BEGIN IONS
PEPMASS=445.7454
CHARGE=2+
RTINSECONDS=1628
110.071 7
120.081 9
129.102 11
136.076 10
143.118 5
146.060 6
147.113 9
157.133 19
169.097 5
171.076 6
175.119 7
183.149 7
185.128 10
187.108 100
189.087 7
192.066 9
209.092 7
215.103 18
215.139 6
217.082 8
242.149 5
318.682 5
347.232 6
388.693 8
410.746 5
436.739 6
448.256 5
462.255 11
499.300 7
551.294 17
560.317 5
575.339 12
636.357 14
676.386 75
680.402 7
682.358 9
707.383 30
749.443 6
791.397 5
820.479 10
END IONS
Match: DVTLDSLK 99%
PTMs: none
Chemical formula: C38H67N9O15
Precursor mass error: +0.7 ppm
Explained intensity: 49%
Bonds covered: 5 of 7
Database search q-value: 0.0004
Neutral mass: 889.476 Da
Assignments: a2 at 187.108, y6 at 676.386, b2 at 215.103, y5 at 575.339, y4 at 462.255, y1-H2O at 129.102, y1 at 147.113, int. TL at 215.139, prec-H2O^2 at 436.739, y3 at 347.232
Further peaks fit a co-eluting peptide: TDADIALHINPR (3+), giving y1 at 175.119, b2 at 217.082, y4 at 499.300, y5 at 636.357, y6 at 749.443, y7 at 820.479

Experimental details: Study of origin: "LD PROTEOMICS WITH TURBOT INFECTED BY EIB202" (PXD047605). Origin (species): Scophthalmus maximus. Conditions of this sample: material: liver lipid droplets; time: 48 hours post-injection; treatment: PBS injection (control). The digest was prepared with trypsin. These are HCD spectra acquired on Q Exactive HF.